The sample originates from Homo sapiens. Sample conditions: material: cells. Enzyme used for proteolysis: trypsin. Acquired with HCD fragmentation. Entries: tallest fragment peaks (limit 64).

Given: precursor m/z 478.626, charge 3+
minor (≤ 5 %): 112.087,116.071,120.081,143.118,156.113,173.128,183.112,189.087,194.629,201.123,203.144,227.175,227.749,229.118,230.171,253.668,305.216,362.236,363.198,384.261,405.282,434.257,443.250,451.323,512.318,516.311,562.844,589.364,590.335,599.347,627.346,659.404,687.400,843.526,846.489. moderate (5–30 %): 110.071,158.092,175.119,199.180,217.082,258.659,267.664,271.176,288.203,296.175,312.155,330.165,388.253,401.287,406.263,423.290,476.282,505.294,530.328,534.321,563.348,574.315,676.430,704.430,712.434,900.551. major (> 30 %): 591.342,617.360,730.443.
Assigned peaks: 175.119: y1 | 288.203: y2 | 401.287: y3 | 530.328: y4 | 617.360: y5 | 730.443: y6 | 843.526: y7 | 900.551: y8 | 406.263: b1 | 534.321: b2 | 591.342: b3 | 704.430: b4 | 158.092: y1-NH3 | 271.176: y2-NH3 | 384.261: y3-NH3 | 512.318: y4-H2O | 599.347: y5-H2O | 712.434: y6-H2O | 516.311: b2-H2O | 574.315: b3-NH3 | 687.400: b4-NH3 | 563.348: a3 | 676.430: a4 | 173.128: int LS-CO | 183.112: int LS-H2O | 189.087: int SE-CO | 199.180: int LL-CO | 201.123: int LS | 217.082: int SE | 227.175: int LL | 312.155: int LSE-H2O | 330.165: int LSE | 443.250: int LLSE | 112.087: R-NH3 immonium | 305.216: cleaved tag
Rank 1: [TMTpro]-TQGLLSEILR 0.99
PTMs: a TMTpro tag on the N-terminus | Elemental formula: C57[13C]7H113N15[15N]2O19 | Share of listed intensity explained: 78% | Bond coverage: 9 of 9 | Neutral mass: 1432.856 Da | Residues whose order the peaks leave open: none